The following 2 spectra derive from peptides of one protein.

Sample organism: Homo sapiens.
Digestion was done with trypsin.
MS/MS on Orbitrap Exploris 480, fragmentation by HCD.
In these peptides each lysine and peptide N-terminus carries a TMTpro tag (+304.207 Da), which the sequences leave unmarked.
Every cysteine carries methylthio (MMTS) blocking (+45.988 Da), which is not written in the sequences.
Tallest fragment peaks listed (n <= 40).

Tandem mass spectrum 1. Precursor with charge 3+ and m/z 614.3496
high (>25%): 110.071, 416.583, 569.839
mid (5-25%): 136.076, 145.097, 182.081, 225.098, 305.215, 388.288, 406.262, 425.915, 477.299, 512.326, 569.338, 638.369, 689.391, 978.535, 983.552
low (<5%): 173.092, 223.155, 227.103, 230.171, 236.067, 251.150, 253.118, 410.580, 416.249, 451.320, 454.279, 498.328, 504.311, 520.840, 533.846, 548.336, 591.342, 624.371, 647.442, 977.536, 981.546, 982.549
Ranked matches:
- TANKDHLVTAY (99%)
Peak assignments: 569.839 = b5++, 110.071 = immonium H, 638.369 = b6++, 512.326 = b4++, 305.215 = intact tag, 136.076 = immonium Y, 477.299 = b2, 182.081 = y1, 406.262 = b1, 145.097 = TA-CO internal, 591.342 = b3, 173.092 = TA internal, 253.118 = y2, 548.336 = KD internal, 251.150 = HL internal, 223.155 = HL-CO internal

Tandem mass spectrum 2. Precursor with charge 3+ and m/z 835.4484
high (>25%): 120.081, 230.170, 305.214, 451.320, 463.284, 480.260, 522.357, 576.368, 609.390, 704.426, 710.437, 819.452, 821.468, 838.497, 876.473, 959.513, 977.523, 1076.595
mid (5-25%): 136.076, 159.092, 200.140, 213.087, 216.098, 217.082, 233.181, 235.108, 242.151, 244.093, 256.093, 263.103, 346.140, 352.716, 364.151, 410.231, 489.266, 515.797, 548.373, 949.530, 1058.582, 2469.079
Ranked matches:
- GTLQDGTVFDTNIQTSAK (99%)
Peak assignments: 451.320 = y1, 609.390 = y3, 959.513 = b7-H2O, 704.426 = b4, 710.437 = y4, 576.368 = b3, 977.523 = b7, 120.081 = immonium F, 522.357 = y2, 819.452 = b5, 463.284 = b2, 1076.595 = b8, 305.214 = intact tag, 838.497 = y5, 876.473 = b6, 821.468 = y5-NH3, 263.103 = FD internal, 364.151 = FDT internal, 217.082 = DT internal, 216.098 = TN internal, 949.530 = a7, 1058.582 = b8-H2O, 346.140 = FDT-H2O internal, 244.093 = QD internal, 242.151 = LQ internal, 235.108 = FD-CO internal, 548.373 = a3

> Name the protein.
Peptidyl-prolyl cis-trans isomerase FKBP3 (FKBP3, Q00688).

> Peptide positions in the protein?
TANKDHLVTAY (53-63), GTLQDGTVFDTNIQTSAK (137-154).

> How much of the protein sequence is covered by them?
29 of 224 residues, which is 13%.